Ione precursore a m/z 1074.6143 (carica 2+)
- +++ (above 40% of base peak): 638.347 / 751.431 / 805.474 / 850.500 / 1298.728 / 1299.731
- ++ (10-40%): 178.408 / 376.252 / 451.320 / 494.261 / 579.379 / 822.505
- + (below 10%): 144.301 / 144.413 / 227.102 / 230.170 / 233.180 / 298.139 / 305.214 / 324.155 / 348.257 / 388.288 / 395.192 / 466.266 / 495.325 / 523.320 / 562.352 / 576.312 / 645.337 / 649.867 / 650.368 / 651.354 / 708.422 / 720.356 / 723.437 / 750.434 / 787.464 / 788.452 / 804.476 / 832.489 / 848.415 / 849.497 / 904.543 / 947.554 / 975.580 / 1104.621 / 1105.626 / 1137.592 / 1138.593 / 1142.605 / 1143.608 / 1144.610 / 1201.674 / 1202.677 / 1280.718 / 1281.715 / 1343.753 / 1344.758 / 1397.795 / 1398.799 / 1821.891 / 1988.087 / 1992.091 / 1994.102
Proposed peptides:
* (tmtpro)-AFDLVPPEAVPEQK(tmtpro) | 0.99
Modifications: a TMTpro tag on the N-terminus and a TMTpro tag on K14; Molecular formula: C87[13C]14H160N18[15N]4O28; Mass error: +0.8 ppm; Intensity explained: 88%; Bond coverage: 13 of 13; From protein: Phosphopentomutase (PGM2, Q96G03); Residues: 269-282; Protein's organism: Homo sapiens; Neutral mass: 2147.214 Da
Fragment assignments:
internal PE: 227.102
internal PEA: 298.139
cleaved tag: 305.214
internal PPE: 324.155
a1: 348.257
b1: 376.252
internal PPEA: 395.192
y1: 451.320
internal PPEAV: 494.261
a2: 495.325
b2: 523.320
y2-NH3: 562.352
y2: 579.379
b3: 638.347
y9++: 649.867
y9++ 13C: 650.368
y3: 708.422
a4: 723.437
b4: 751.431
y4-H2O: 787.464
y4-NH3: 788.452
y4: 805.474
a5: 822.505
b5-H2O: 832.489
b5: 850.500
y5: 904.543
b6: 947.554
y6: 975.580
y7: 1104.621
y7 13C: 1105.626
y8: 1201.674
y8 13C: 1202.677
y9-H2O: 1280.718
y9-H2O 13C: 1281.715
y9: 1298.728
y9 13C: 1299.731
b10: 1343.753
b10 13C: 1344.758
y10: 1397.795
y10 13C: 1398.799

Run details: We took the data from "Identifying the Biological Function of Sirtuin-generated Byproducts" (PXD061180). The sample material stems from Homo sapiens. Conditions of this sample: strain: HCT116; material: cell lysate; extract: soluble fraction after 48-58 °C heat gradient; multiplexed treatments: water control, O-acetyl-ADP-ribose, ADP-ribose, nicotinamide, NAD, AMP (1 mM each). The enzyme used for digestion was trypsin. Peptides were fragmented with HCD and the spectra were recorded on Orbitrap Fusion Lumos.